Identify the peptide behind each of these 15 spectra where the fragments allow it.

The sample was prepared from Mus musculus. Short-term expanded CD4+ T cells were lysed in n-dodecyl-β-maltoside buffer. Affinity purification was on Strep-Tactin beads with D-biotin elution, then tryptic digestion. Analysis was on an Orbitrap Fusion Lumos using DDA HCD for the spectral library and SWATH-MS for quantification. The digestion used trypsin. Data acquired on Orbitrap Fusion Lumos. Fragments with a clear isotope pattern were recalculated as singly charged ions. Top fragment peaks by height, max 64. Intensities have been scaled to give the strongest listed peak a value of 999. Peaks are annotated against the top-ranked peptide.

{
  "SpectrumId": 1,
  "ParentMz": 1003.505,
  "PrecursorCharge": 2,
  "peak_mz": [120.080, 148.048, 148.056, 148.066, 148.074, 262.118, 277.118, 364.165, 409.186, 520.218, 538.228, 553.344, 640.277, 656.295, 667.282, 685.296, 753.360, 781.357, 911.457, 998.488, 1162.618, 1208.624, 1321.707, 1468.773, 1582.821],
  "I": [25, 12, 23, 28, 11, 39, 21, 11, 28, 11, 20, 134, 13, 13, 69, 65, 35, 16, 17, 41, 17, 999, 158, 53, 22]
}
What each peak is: y5 = 553.344, y8 = 911.457, y9 = 998.488, y11 = 1208.624, y12 = 1321.707, y13 = 1468.773, y14 = 1582.821, b2 = 277.118, b4 = 538.228, b5 = 685.296, b4-H2O = 520.218, b5-H2O = 667.282, b6-NH3 = 781.357, FN internal = 262.118, FFN internal = 409.186, imm(F) = 120.080
First choice: EFFNFLPLSS(fo)QDPAPIR, 85%
Modified residues: formylation on S10 | Monoisotopic mass: 2004.9945 Da | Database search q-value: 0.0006 | Protein's organism: Mus musculus | Measured neutral mass: 2004.995 Da

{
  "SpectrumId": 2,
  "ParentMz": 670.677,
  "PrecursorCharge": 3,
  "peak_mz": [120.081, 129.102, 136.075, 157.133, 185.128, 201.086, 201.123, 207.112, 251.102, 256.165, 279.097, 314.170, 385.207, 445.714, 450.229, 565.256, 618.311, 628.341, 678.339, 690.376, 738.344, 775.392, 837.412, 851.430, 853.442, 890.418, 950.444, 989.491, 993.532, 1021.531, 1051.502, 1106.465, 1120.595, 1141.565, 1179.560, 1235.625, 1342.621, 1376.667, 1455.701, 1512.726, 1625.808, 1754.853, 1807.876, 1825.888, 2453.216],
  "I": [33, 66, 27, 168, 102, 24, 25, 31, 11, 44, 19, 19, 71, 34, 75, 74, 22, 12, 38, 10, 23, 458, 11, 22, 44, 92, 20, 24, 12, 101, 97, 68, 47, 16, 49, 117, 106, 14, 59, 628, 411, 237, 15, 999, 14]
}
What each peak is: -
First choice: no peptide assigned
Measured neutral mass: 2009.009 Da

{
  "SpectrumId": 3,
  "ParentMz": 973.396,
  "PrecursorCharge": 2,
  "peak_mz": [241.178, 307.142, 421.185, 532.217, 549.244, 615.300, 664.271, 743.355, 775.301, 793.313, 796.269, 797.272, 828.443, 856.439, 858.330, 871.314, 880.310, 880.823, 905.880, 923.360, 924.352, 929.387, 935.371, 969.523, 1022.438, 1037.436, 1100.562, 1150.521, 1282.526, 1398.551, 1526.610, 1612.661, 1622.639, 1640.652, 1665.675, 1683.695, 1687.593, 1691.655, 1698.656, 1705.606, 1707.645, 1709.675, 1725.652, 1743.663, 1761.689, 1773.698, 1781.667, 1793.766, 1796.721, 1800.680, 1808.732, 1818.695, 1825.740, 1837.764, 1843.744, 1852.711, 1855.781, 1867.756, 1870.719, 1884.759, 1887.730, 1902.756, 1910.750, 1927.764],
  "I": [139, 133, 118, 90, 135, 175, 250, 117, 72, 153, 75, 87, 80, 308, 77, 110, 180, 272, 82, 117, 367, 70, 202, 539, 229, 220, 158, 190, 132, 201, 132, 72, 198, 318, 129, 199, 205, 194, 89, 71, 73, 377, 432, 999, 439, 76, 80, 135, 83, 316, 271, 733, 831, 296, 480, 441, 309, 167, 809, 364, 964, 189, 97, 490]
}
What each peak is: y2 = 307.142, y3 = 421.185, y4 = 549.244, y5 = 664.271, y6 = 793.313, y7 = 924.352, y8 = 1037.436, y9 = 1150.521, b6 = 796.269, b8 = 1022.438, b10 = 1282.526, y4-NH3 = 532.217, y6-H2O = 775.301, b14-H2O = 1781.667
First choice: KLEEDQIIMEDQNC(cam)K with an iron(III) ion in place of three protons (+52.911 Da) (unlocalised), 90%
Protein's organism: Mus musculus | Measured neutral mass: 1944.777 Da

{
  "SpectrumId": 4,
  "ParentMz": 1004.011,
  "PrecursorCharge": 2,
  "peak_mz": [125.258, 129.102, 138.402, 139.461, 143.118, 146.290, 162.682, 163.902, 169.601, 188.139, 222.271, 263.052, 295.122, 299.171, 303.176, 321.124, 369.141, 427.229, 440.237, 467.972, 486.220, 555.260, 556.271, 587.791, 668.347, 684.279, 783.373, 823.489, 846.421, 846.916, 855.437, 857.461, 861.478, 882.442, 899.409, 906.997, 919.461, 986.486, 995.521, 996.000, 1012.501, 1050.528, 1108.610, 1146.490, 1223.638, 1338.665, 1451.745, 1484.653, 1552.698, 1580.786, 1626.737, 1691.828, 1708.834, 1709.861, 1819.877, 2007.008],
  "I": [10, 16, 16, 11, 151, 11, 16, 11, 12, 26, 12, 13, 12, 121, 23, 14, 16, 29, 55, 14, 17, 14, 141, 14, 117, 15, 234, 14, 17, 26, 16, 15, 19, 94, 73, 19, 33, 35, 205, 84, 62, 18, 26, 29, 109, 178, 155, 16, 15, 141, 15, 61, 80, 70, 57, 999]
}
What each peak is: y2 = 303.176, y3 = 440.237, y4 = 555.260, y5 = 668.347, y6 = 783.373, y7 = 882.442, y8 = 995.521, y9 = 1108.610, y10 = 1223.638, y11 = 1338.665, y12 = 1451.745, y13 = 1580.786, y14 = 1708.834, b2 = 299.171, b3 = 427.229, b4 = 556.271, b7 = 899.409, b8 = 1012.501, y14-NH3 = 1691.828, y14-NH3^2 = 846.421, y15-NH3 = 1819.877, a1 = 143.118, prec = 2007.008, QELD internal = 486.220, y14-NH3^2+i = 846.916
First choice: (cam)-LQQELDDLLVDLDHQR, 70%
Measured neutral mass: 2006.007 Da

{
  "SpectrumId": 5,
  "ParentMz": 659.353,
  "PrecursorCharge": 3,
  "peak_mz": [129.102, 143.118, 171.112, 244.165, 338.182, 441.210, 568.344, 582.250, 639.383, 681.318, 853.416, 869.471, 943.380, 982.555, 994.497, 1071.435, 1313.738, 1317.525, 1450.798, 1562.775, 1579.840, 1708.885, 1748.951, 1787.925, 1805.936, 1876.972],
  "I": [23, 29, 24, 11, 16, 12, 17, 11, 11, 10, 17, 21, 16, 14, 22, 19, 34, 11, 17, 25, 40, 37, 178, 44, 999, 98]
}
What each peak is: -
First choice: no reliable match
Measured neutral mass: 1975.037 Da

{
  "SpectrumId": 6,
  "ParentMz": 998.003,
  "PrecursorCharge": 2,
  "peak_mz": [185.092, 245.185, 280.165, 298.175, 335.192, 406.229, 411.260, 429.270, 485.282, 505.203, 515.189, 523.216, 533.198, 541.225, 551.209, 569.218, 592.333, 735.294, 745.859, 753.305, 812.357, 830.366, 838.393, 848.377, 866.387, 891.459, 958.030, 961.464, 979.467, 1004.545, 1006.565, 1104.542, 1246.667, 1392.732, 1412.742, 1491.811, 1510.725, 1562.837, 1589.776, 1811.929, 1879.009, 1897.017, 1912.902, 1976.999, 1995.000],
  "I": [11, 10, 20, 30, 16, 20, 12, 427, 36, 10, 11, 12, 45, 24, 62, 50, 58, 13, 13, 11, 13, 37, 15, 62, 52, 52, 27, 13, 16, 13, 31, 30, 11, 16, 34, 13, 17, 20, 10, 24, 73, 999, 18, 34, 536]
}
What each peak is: y3 = 335.192, y4 = 406.229, y9 = 891.459, y10 = 1004.545, y12 = 1246.667, y14 = 1510.725, b4 = 485.282, b9 = 1104.542, b13^2 = 745.859, b14 = 1589.776, y14-H3PO4 = 1412.742, b9-H3PO4 = 1006.565, b13-H3PO4 = 1392.732, b15-H3PO4 = 1562.837, prec = 1995.000
First choice: LSRQPS(ph)IELPSMAVASTK, 85%
Modified residues: phosphorylation on S6 | Monoisotopic mass: 1993.9908 Da | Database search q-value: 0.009 | Protein's organism: Mus musculus | Measured neutral mass: 1993.991 Da

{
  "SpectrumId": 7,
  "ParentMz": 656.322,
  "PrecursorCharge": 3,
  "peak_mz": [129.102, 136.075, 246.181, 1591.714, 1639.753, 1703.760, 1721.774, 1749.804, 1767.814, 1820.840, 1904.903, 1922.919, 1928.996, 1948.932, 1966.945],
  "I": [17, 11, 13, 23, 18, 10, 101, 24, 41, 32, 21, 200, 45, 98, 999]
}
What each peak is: y2 = 246.181, y14 = 1639.753, y15 = 1767.814, b15 = 1721.774, b16 = 1820.840, y1-H2O = 129.102, y15-H2O = 1749.804, b15-H2O = 1703.760, prec = 1966.945
First choice: AKQTLENERGELANEVK with a calcium ion in place of two protons (+37.947 Da) (unlocalised), 40%
Measured neutral mass: 1965.944 Da

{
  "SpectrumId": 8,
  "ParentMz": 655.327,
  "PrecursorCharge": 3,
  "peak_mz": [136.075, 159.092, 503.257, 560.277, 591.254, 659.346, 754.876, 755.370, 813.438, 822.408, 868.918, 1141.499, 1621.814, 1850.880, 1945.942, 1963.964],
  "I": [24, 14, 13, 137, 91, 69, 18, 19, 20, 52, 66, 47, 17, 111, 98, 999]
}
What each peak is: y13^2 = 754.876, y14 = 1621.814, y15^2 = 868.918, y16 = 1850.880, prec = 1963.964
First choice: LNDLEDALQQAKEDLAR and a sodium ion in place of a proton (+21.982 Da), position not fixed by the fragments, 40%
Measured neutral mass: 1962.959 Da

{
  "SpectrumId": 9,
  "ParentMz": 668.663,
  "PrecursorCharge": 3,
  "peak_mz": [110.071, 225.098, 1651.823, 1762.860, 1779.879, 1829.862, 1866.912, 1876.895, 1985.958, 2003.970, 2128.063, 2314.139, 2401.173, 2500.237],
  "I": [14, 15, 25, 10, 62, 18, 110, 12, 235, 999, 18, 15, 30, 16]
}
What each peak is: y14 = 1651.823, y15 = 1779.879, y16 = 1866.912, b2 = 225.098, b16 = 1829.862, y15-NH3 = 1762.860, prec = 2003.970, imm(H) = 110.071
First choice: HSQAVEELADQLEQTKR with a sodium ion in place of a proton (+21.982 Da); the site is not settled, 40%
Measured neutral mass: 2002.967 Da

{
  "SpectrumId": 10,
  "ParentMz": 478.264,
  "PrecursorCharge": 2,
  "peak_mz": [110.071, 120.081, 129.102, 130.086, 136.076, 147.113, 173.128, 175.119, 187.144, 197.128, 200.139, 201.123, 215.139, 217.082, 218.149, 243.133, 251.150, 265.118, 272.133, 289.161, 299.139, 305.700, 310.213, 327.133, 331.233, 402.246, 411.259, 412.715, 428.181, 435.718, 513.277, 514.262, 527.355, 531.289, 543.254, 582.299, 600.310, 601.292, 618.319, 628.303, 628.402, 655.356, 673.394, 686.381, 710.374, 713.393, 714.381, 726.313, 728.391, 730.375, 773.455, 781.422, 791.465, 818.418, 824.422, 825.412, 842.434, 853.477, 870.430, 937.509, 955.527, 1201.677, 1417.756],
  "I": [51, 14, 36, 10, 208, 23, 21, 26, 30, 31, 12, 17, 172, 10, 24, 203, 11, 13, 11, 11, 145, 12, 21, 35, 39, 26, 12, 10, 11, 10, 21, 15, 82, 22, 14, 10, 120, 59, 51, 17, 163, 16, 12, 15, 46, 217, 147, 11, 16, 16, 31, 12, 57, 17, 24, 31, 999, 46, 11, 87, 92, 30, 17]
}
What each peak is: y1 = 175.119, y2 = 289.161, y3 = 402.246, y4 = 531.289, y5 = 600.310, y6 = 713.393, y7 = 842.434, b2 = 243.133, y2-NH3 = 272.133, y4-H2O = 513.277, y4-NH3 = 514.262, y5-H2O = 582.299, y7-H2O = 824.422, y7-NH3 = 825.412, y7-H2O^2 = 412.715, a2 = 215.139
First choice: IEIS(-h2o)ELNR, 85%
Modified residues: dehydration on S4 | Monoisotopic mass: 954.5134 Da | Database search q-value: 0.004 | Measured neutral mass: 954.513 Da

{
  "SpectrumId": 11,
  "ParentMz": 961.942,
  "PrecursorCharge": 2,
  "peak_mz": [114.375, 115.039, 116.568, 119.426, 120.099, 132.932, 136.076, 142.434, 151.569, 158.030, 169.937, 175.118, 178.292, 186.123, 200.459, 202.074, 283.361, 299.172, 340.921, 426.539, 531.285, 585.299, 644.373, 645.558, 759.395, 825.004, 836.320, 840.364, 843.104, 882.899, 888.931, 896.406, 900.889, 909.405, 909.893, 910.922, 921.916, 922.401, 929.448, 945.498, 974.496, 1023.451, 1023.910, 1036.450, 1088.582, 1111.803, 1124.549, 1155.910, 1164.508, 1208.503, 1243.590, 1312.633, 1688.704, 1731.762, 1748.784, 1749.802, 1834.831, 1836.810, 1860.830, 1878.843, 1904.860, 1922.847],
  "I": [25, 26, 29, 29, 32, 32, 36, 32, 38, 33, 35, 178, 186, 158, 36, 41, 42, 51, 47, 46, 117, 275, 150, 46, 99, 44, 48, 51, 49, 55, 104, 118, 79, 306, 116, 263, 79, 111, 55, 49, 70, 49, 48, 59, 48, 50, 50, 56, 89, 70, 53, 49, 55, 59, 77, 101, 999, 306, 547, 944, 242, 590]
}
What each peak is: y1 = 175.118, y4 = 531.285, y5 = 644.373, y6 = 759.395, y8 = 974.496, b3 = 299.172, b7 = 836.320, b10 = 1164.508, b15 = 1748.784, y15-NH3 = 1834.831, b15-NH3 = 1731.762, b15+i = 1749.802
First choice: ANLQIDQINTDLNLER and an iron(III) ion in place of three protons (+52.911 Da), position not fixed by the fragments, 40%
Measured neutral mass: 1921.869 Da

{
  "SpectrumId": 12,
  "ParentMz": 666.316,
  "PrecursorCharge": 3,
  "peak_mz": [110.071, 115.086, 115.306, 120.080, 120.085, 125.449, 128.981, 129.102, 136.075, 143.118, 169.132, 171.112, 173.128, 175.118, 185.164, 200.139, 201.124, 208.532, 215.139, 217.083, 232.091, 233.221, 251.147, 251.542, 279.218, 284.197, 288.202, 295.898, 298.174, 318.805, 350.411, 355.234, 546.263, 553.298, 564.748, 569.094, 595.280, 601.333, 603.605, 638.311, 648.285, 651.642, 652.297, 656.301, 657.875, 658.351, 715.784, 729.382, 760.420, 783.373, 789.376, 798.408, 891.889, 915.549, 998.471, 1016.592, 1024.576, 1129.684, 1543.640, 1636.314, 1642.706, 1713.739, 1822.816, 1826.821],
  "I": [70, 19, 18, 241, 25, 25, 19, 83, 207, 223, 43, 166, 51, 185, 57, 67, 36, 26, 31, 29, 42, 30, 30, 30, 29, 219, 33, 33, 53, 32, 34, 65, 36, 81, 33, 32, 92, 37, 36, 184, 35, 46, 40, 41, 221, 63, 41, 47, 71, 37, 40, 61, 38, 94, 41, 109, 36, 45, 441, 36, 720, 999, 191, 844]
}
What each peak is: y1 = 175.118, y5 = 601.333, y6 = 658.351, y7 = 729.382, y13^2 = 715.784, y14 = 1543.640, y15 = 1642.706, y16 = 1713.739, y17 = 1826.821, b2 = 171.112, b3 = 284.197, b4 = 355.234, b18 = 1822.816, a2 = 143.118, IT internal = 215.139, TD internal = 217.083
First choice: GILAVLDEAC(cam)STAGPITDR, carrying a calcium ion in place of two protons (+37.947 Da) at an undetermined site, 90%
Protein's organism: Mus musculus | Measured neutral mass: 1995.926 Da

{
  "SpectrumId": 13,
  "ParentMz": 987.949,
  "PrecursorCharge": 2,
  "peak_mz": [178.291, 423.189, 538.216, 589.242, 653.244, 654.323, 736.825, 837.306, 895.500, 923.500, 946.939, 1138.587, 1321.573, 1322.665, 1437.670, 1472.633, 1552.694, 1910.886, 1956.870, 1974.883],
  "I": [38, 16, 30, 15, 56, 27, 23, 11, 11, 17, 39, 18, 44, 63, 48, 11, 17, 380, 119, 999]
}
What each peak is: -
First choice: unassigned
Measured neutral mass: 1973.883 Da

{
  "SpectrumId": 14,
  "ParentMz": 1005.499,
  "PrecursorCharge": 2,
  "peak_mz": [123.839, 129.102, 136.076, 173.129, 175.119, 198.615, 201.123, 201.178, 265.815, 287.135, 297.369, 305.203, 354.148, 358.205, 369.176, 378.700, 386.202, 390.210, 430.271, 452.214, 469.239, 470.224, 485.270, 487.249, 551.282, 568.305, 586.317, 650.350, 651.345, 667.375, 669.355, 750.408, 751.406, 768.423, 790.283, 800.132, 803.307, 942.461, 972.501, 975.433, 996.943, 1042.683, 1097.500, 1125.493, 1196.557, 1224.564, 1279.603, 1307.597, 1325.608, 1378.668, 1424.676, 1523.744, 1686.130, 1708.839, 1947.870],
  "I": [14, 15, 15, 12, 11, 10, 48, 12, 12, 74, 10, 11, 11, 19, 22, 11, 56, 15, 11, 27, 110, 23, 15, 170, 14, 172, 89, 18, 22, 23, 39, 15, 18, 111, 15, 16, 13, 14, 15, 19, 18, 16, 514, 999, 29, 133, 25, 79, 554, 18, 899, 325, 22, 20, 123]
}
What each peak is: -
First choice: not identified
Measured neutral mass: 2008.983 Da

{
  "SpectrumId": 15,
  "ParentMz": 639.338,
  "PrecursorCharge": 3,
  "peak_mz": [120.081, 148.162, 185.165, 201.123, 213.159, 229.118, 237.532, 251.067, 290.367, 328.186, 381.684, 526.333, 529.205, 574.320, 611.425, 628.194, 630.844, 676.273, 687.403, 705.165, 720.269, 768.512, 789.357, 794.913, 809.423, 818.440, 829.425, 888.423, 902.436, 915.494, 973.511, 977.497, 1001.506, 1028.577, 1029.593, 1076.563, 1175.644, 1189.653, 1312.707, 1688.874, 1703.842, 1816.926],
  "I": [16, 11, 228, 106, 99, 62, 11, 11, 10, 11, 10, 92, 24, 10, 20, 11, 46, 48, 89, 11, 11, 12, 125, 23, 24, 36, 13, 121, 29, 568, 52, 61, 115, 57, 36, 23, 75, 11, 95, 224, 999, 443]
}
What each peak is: y5 = 574.320, y6 = 687.403, y7 = 818.440, y8 = 915.494, y9 = 1028.577, y10 = 1175.644, y11 = 1312.707, y13^2 = 794.913, y14 = 1703.842, y15 = 1816.926, b2 = 213.159, b3 = 328.186, b7 = 888.423, b8 = 1001.506, y2-NH3 = 201.123, a2 = 185.165, a8 = 973.511, LD internal = 229.118, DFEH internal = 529.205, imm(F) = 120.081
First choice: VLDFEHFLPMLQT(fo)VAK, 85%
Modified residues: formylation on T13 | Monoisotopic mass: 1914.9914 Da | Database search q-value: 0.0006 | Protein's organism: Mus musculus | Measured neutral mass: 1914.992 Da